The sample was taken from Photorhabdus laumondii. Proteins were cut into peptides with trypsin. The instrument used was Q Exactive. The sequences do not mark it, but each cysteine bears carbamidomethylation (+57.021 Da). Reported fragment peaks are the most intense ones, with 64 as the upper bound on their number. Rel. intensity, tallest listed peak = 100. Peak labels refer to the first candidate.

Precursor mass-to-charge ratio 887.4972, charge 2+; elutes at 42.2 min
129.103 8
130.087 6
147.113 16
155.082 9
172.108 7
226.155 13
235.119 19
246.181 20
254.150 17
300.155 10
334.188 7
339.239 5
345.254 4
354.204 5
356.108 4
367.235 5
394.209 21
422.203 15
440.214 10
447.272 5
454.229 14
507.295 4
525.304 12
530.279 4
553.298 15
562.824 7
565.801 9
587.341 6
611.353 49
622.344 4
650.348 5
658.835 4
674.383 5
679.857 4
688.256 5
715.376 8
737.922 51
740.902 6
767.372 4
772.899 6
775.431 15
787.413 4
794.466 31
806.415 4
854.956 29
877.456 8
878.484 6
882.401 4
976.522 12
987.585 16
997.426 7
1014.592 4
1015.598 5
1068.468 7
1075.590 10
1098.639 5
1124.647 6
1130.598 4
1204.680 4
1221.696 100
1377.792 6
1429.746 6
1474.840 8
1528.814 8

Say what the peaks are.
{"129.103": "y1-H2O", "130.087": "y1-NH3", "147.113": "y1", "155.082": "internal PG", "235.119": "internal PH", "246.181": "y2", "254.150": "internal PGV", "300.155": "b3", "334.188": "internal VPH", "345.254": "y3", "367.235": "internal LPGV", "447.272": "internal PHVI", "454.229": "b5", "525.304": "a6", "553.298": "b6", "562.824": "y11^2+", "611.353": "y12^2+", "650.348": "b7", "674.383": "y7", "679.857": "b14^2+", "715.376": "b15^2+", "737.922": "y15^2+", "775.431": "y8", "787.413": "b8", "794.466": "y16^2+", "878.484": "prec-H2O^2+", "987.585": "y10", "1124.647": "y11", "1204.680": "y12-NH3", "1221.696": "y12", "1377.792": "y14", "1429.746": "b15", "1474.840": "y15", "1528.814": "b16"}

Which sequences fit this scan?
ADLPGVPHVITSGNAVVK, confident